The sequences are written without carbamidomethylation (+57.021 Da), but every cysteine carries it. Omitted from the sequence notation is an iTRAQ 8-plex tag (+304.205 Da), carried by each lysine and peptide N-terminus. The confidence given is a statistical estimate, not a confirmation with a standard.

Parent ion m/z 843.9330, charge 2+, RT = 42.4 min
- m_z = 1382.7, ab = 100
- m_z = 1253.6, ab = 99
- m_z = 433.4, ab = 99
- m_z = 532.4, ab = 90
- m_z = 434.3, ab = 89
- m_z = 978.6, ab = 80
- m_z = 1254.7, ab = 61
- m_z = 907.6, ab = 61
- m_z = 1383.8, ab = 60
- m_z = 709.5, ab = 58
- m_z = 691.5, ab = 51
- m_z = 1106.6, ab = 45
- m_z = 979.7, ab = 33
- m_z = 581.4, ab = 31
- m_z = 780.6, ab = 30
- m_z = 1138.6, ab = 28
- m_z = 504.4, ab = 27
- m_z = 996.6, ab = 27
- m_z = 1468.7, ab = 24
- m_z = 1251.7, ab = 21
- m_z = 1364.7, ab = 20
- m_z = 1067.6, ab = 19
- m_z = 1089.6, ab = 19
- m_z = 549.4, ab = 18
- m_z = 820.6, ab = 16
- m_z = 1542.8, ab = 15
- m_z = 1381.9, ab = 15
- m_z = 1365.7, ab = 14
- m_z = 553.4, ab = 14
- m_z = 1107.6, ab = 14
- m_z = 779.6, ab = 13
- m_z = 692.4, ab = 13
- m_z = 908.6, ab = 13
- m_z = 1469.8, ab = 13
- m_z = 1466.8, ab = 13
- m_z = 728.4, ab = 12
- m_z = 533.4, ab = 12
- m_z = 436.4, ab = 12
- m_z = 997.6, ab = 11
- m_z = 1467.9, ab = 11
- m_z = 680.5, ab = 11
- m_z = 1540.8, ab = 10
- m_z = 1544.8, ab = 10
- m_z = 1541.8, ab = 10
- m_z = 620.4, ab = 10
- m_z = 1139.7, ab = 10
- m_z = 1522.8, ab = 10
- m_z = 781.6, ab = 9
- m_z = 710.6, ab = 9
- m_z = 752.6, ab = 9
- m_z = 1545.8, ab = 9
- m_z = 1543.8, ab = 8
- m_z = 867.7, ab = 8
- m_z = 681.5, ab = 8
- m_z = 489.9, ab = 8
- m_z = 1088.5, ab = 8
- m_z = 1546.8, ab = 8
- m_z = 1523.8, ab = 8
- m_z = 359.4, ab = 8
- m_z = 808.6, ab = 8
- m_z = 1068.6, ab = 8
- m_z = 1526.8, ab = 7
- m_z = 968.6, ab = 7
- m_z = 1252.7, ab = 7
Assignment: EFQASEAALSSSR (99%)
Modifications: only the fixed ones | Formula: C64[13C]7H115N20[15N]O26 | Precursor error: -0.8 ppm | Backbone bonds with an ion: 9 of 12 | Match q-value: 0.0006 | Source protein: Kinesin-like protein KIFC1 (Kifc1, Q5XI63) | Protein positions: 274-286
What each peak is:
- m_z = 1382.7, ab = 100, label = ?
- m_z = 1253.6, ab = 99, label = y12
- m_z = 433.4, ab = 99, label = ?
- m_z = 532.4, ab = 90, label = y5-NH3
- m_z = 434.3, ab = 89, label = ?
- m_z = 978.6, ab = 80, label = y10
- m_z = 1254.7, ab = 61, label = y12 M+1
- m_z = 907.6, ab = 61, label = y9
- m_z = 1383.8, ab = 60, label = ?
- m_z = 709.5, ab = 58, label = b3
- m_z = 691.5, ab = 51, label = y7
- m_z = 1106.6, ab = 45, label = y11
- m_z = 979.7, ab = 33, label = y10 M+1
- m_z = 581.4, ab = 31, label = b2
- m_z = 780.6, ab = 30, label = b4
- m_z = 1138.6, ab = 28, label = b8
- m_z = 504.4, ab = 27, label = ?
- m_z = 996.6, ab = 27, label = b6
- m_z = 1468.7, ab = 24, label = ?
- m_z = 1251.7, ab = 21, label = b9
- m_z = 1364.7, ab = 20, label = ?
- m_z = 1067.6, ab = 19, label = b7
- m_z = 1089.6, ab = 19, label = y11-NH3
- m_z = 549.4, ab = 18, label = y5
- m_z = 820.6, ab = 16, label = y8
- m_z = 1542.8, ab = 15, label = ?
- m_z = 1381.9, ab = 15, label = ?
- m_z = 1365.7, ab = 14, label = ?
- m_z = 553.4, ab = 14, label = a2
- m_z = 1107.6, ab = 14, label = y11 M+1
- m_z = 779.6, ab = 13, label = ?
- m_z = 692.4, ab = 13, label = ?
- m_z = 908.6, ab = 13, label = y9 M+1
- m_z = 1469.8, ab = 13, label = ?
- m_z = 1466.8, ab = 13, label = ?
- m_z = 728.4, ab = 12, label = ?
- m_z = 533.4, ab = 12, label = y5-NH3 M+1
- m_z = 436.4, ab = 12, label = y4
- m_z = 997.6, ab = 11, label = b6 M+1
- m_z = 1467.9, ab = 11, label = ?
- m_z = 680.5, ab = 11, label = ?
- m_z = 1540.8, ab = 10, label = ?
- m_z = 1544.8, ab = 10, label = ?
- m_z = 1541.8, ab = 10, label = ?
- m_z = 620.4, ab = 10, label = y6
- m_z = 1139.7, ab = 10, label = b8 M+1
- m_z = 1522.8, ab = 10, label = ?
- m_z = 781.6, ab = 9, label = b4 M+1
- m_z = 710.6, ab = 9, label = b3 M+1
- m_z = 752.6, ab = 9, label = a4
- m_z = 1545.8, ab = 9, label = ?
- m_z = 1543.8, ab = 8, label = ?
- m_z = 867.7, ab = 8, label = b5
- m_z = 681.5, ab = 8, label = ?
- m_z = 489.9, ab = 8, label = y10^2+
- m_z = 1088.5, ab = 8, label = y11-H2O
- m_z = 1546.8, ab = 8, label = ?
- m_z = 1523.8, ab = 8, label = ?
- m_z = 359.4, ab = 8, label = ?
- m_z = 808.6, ab = 8, label = ?
- m_z = 1068.6, ab = 8, label = b7 M+1
- m_z = 1526.8, ab = 7, label = ?
- m_z = 968.6, ab = 7, label = a6
- m_z = 1252.7, ab = 7, label = b9 M+1

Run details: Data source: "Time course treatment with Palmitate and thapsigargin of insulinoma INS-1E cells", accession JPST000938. Organism of origin: Rattus rattus. Sample conditions: material: INS-1E insulinoma cells; strain: INS-1E. Proteolysis: trypsin. Acquired on LTQ Orbitrap Velos with CID. Fragment m/z values are accurate only to about 0.5.